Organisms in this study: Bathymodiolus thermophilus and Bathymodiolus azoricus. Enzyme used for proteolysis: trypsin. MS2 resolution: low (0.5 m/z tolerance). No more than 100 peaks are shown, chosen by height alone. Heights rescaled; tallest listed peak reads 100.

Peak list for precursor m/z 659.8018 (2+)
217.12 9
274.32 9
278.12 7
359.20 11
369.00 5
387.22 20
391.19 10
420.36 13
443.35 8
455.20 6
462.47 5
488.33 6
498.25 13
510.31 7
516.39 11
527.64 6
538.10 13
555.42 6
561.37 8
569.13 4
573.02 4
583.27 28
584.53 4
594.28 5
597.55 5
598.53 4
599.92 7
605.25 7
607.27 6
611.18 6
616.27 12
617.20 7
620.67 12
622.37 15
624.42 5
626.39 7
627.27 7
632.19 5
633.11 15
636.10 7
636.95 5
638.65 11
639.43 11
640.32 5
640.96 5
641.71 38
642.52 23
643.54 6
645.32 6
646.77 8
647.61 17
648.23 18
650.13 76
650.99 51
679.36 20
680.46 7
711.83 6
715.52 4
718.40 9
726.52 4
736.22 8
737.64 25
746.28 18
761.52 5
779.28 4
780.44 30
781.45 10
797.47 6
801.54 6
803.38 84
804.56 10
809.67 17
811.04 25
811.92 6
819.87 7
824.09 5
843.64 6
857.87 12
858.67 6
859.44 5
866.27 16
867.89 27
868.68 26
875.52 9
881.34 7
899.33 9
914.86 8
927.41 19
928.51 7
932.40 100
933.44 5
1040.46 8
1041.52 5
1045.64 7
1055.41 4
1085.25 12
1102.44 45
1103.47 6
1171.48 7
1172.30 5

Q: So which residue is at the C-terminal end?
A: Lysine (K).

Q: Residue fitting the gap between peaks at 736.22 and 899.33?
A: Spacing 163.11 -> tyrosine (Y), residue mass 163.06.

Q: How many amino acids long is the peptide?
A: 11 residues long.

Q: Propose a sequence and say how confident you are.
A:
#1 SEGIEGYYWSK: very high

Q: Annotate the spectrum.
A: b2 or y2-17 217.12, a4 359.20, b4 387.22, y3 420.36, b5-18 498.25, y4 583.27, y10^2 616.27, b7 736.22, y5 746.28, y6 803.38, y6 isotope 804.56, b8-18 881.34, b8 899.33, y7 932.40, y7 isotope 933.44, y9 1102.44, y9 isotope 1103.47

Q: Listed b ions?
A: b4, b7 and b8.

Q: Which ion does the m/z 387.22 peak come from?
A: Ion b4 is the peak at m/z 387.22: the first 4 residues (SEGI), charge 1+.